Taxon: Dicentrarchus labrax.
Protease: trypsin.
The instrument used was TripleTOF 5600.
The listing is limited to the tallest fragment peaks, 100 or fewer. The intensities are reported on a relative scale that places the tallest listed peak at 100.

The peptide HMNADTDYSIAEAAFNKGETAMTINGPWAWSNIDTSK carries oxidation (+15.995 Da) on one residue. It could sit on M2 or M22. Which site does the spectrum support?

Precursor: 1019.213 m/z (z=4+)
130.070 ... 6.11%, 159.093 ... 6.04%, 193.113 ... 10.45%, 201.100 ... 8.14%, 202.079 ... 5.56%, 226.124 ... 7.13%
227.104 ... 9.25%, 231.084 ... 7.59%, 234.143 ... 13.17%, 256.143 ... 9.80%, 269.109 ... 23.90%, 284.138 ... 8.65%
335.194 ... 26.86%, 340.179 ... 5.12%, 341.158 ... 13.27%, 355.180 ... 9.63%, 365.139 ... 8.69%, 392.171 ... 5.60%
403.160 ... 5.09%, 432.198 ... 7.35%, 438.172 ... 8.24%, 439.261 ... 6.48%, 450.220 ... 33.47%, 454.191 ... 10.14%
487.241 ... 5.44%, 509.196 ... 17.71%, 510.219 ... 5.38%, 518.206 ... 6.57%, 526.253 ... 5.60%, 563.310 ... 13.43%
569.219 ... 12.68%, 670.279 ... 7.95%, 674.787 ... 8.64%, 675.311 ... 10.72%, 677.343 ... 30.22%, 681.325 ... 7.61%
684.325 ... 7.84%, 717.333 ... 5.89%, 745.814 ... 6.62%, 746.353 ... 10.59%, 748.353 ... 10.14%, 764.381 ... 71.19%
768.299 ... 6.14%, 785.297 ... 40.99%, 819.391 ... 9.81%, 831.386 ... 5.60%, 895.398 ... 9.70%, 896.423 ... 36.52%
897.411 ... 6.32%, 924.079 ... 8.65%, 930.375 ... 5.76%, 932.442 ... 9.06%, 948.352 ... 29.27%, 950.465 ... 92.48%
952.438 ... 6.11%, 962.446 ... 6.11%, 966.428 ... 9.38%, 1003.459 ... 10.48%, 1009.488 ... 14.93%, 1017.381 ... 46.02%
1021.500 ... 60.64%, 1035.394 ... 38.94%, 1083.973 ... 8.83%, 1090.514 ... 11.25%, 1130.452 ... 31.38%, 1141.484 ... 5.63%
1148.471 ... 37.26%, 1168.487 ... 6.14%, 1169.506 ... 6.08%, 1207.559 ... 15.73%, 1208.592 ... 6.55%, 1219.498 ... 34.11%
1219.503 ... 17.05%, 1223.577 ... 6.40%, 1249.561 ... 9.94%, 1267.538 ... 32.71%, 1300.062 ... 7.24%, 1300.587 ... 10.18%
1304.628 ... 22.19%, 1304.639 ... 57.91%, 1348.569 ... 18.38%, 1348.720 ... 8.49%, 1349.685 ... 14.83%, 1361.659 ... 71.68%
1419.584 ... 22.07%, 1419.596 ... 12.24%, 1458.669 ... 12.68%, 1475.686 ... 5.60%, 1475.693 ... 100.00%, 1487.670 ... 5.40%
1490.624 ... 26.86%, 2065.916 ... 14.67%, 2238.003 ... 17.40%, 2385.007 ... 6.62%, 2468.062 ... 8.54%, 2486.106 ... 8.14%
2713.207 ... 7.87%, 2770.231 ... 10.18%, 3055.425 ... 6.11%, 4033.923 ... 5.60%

ion(s): b7 at 785.297, b9 at 1035.394 and b10 at 1148.471 | fits: M22 | does not fit: M2. Assigned site M22: HMNADTDYSIAEAAFNKGETAM[Oxidation]TINGPWAWSNIDTSK.

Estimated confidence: very high
Ion assignments:
mz,ion
1475.693,y13
950.465,y8
1361.659,y12
764.381,y7
1021.500,y9
1017.381,b9-H2O
785.297,b7
1035.394,b9
1148.471,b10
450.220,y4
1130.452,b10-H2O
677.343,y6
948.352,b8
335.194,y3
1490.624,b14
269.109,b2
1304.628,y11
1419.584,b13
1348.569,b12
509.196,b9-H2O 2+
2238.003,b21
1219.503,b11
1207.559,y10
2065.916,b19
563.310,y5
234.143,y2
569.219,b5
1458.669,y13-NH3
746.353,y7-H2O
2770.231,b26
454.191,b4
256.143,int(PW-CO)
355.180,int(PWA)
932.442,y8-H2O
1083.973,b20 2+
365.139,b3-H2O
284.138,int(PW)
924.079,b26 3+
674.787,b12 2+
2468.062,b23-H2O
2486.106,b23
2713.207,b25
681.325,y12 2+
1300.062,b24 2+
745.814,b14 2+
2385.007,b22
952.438,y26 3+
159.093,y3-H2O 2+